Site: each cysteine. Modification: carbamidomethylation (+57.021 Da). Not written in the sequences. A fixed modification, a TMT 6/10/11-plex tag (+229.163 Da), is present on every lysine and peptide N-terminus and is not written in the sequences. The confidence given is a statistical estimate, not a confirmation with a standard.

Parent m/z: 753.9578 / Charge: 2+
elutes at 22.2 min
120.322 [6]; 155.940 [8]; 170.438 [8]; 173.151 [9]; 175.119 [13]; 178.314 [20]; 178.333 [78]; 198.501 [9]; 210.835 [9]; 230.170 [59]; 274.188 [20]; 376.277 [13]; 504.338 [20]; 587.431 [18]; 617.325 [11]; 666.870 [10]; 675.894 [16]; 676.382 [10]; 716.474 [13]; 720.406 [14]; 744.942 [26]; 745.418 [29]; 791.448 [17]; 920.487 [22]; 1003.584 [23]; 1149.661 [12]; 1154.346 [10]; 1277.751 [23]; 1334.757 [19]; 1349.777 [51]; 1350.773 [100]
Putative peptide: KEASEQK - confident
Elemental formula: C57[13C]12H118N13[15N]3O20; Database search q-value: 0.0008
Annotated peaks: 230.170 [cleaved tag] | 1003.584 [b5] | 920.487 [y6] | 504.338 [y2] | 587.431 [b1] | 791.448 [y5] | 720.406 [y4] | 716.474 [b2] | 376.277 [y1]

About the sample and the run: The specimen is from Homo sapiens. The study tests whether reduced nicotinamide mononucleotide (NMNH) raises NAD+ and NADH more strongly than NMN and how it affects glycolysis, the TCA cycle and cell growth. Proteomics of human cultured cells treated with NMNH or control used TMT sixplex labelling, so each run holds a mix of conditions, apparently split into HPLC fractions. Recorded for this sample: material: cultured cells. Protein cleavage by trypsin. Fragmentation: HCD; instrument: Orbitrap Fusion Lumos.